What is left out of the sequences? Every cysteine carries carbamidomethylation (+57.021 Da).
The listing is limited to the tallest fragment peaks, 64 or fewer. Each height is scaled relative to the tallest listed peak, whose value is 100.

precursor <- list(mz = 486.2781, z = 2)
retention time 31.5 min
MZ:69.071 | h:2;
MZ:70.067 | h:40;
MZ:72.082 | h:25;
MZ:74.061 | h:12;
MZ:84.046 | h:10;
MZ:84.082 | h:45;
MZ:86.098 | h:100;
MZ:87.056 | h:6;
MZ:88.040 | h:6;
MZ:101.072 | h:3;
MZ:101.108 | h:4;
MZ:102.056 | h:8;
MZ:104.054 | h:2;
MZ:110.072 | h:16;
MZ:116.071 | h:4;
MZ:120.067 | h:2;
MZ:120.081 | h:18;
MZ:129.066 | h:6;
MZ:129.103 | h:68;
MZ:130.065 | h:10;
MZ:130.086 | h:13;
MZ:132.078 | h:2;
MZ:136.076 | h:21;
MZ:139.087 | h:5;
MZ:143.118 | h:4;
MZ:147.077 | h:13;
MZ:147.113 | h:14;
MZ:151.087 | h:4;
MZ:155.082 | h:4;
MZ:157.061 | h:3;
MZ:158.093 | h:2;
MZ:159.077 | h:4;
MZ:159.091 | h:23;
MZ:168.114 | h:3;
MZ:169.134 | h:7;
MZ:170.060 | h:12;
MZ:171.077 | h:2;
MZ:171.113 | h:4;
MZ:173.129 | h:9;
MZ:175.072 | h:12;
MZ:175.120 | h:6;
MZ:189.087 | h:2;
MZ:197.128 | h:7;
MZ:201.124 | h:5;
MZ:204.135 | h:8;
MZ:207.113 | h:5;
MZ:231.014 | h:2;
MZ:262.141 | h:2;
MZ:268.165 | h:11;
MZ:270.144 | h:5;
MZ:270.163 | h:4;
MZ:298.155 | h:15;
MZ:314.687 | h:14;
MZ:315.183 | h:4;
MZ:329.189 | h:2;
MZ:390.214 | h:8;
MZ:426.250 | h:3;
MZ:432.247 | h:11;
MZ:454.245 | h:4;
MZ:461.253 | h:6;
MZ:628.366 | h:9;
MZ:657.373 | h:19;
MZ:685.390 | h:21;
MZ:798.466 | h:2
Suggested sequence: KWPVAWGK, probability 98%
Chemical formula: C49H70N12O9
Calculated mass: 970.5389 Da
Explained intensity: 43%
Backbone bonds with an ion: 5 of 7
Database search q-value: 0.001
Source protein: Probable helicase with zinc finger domain (HELZ, P42694)
Residues: 937-944
Matched peaks: 129.103 y1-H2O+ | 84.082 imm(K-NH3) | 70.067 imm(P) | 72.082 imm(V) | 159.091 imm(W) | 657.373 y6+ | 298.155 b2-NH3+ | 147.113 y1+ | 130.086 y1-NH3+ | 268.165 PVA internal | 390.214 y3+ | 204.135 y2+ | 461.253 y4+ | 454.245 WPVA internal | 315.183 b2+ | 101.108 a1+ | 329.189 y6++

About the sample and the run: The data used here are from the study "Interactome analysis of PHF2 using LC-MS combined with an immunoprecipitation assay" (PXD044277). Sample: Homo sapiens. Experimental condition: strain: HepG2; material: cells; genotype: overexpression of Flag/SBP-tagged PHF2; extract: streptavidin affinity pull-down; treatment: bait: Flag/SBP-PHF2. The peptides result from digestion with trypsin. Acquired on Q Exactive with HCD.